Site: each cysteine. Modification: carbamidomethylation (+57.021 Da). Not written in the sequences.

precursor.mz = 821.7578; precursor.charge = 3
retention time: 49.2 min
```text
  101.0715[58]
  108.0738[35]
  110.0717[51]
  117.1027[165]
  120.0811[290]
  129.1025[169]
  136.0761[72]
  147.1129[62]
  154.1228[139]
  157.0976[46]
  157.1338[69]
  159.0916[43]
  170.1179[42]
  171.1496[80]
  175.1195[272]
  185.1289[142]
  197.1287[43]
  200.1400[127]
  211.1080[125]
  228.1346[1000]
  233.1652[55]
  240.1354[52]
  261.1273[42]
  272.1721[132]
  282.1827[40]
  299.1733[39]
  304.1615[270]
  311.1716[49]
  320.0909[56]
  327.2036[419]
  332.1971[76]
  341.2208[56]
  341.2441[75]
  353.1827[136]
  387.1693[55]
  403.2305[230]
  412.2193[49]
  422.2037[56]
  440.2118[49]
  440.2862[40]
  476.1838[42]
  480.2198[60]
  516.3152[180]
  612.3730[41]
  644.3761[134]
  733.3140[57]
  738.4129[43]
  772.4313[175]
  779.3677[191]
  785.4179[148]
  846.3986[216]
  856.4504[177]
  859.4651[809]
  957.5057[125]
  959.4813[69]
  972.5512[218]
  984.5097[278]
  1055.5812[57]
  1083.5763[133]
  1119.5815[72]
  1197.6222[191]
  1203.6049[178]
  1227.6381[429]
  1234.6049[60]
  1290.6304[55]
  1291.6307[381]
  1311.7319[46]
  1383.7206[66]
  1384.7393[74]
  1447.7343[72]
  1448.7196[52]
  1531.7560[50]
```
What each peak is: 101.0715 imm(Q), 129.1025 internal GV-CO, 157.0976 internal GV, 175.1195 y1, 200.1400 a2, 211.1080 b2-NH3, 228.1346 b2, 261.1273 internal LM[+15.9949], 304.1615 y2, 320.0909 internal GDM[+15.9949], 327.2036 b3, 341.2208 internal QVL, 403.2305 y3, 440.2862 b4, 516.3152 y4, 612.3730 b6, 644.3761 y5, 738.4129 b8-H2O, 772.4313 y6, 859.4651 y7, 972.5512 y8, 1055.5812 y9-CH4SO, 1119.5815 y9, 1227.6381 y11-CH4SO, 1234.6049 y10, 1291.6307 y11, 1383.7206 y13-CH4SO, 1447.7343 y13
Interpretation: VQVLTAGSLM[+15.9949]GVGDM[+15.9949]ISQQLVER 0.99
PTMs: oxidation on M10 and oxidation on M15
Molecular formula: C103H179N29O36S2
Monoisotopic mass: 2462.2509 Da
Share of listed intensity explained: 57%
Backbone bonds with an ion: 16 of 22
Protein match: Mitochondrial inner membrane protein Mpv17 (Mpv17, P19258)
Species: Mus musculus
Order not fixed by the main ion series: V1-Q2, T5-A6, G7-M10, G11-V12

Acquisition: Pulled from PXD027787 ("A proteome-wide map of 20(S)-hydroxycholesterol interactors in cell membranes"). This sample is of Mus musculus origin. Sample details: strain: NIH3T3; material: cell lysate; extract: biotinylated 20(S)-hydroxycholesterol probe pulldown. Proteolytic enzyme: trypsin. The spectra were recorded with HCD fragmentation.